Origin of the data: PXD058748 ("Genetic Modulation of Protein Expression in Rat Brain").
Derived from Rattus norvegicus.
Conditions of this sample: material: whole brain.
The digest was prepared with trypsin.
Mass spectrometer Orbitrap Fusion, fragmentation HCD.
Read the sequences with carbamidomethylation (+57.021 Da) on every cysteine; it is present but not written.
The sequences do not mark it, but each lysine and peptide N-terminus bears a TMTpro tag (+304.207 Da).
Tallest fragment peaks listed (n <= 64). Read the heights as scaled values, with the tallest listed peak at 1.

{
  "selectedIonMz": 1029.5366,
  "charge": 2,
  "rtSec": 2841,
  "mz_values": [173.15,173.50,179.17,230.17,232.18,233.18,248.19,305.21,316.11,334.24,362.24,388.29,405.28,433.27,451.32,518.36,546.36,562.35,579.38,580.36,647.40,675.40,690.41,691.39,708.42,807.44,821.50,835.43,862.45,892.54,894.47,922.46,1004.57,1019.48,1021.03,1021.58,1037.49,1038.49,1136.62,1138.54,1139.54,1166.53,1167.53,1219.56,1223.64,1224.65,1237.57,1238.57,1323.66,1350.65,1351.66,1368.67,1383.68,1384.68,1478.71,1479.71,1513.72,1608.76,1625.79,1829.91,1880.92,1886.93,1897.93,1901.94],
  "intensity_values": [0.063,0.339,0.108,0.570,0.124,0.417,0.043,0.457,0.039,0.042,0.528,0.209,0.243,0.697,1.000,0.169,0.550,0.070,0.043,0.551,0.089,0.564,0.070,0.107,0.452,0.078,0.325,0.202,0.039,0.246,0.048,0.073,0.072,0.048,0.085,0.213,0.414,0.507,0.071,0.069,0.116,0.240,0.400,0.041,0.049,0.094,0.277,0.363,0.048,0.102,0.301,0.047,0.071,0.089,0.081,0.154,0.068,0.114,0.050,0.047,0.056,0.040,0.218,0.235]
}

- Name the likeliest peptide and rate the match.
  GALECSDEALQEK (0.99)

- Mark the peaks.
  305.21 -> intact tag | 316.11 -> internal-DEA | 334.24 -> a1 | 362.24 -> b1 | 405.28 -> a2 | 433.27 -> b2 | 451.32 -> y1 | 518.36 -> a3 | 546.36 -> b3 | 562.35 -> y2-H2O | 580.36 -> y2 | 647.40 -> a4 | 675.40 -> b4 | 690.41 -> y3-H2O | 691.39 -> y3-NH3 | 708.42 -> y3 | 807.44 -> a5 | 821.50 -> y4 | 835.43 -> b5 | 892.54 -> y5 | 894.47 -> a6 | 922.46 -> b6 | 1019.48 -> b7-H2O | 1021.03 -> parent-NH3(2+) | 1021.58 -> y6 | 1037.49 -> b7 | 1038.49 -> b7 isotope | 1136.62 -> y7 | 1138.54 -> a8 | 1166.53 -> b8 | 1219.56 -> b9-H2O | 1223.64 -> y8 | 1237.57 -> b9 | 1238.57 -> b9 isotope | 1350.65 -> b10 | 1383.68 -> y9 | 1384.68 -> y9 isotope | 1478.71 -> b11 | 1625.79 -> y11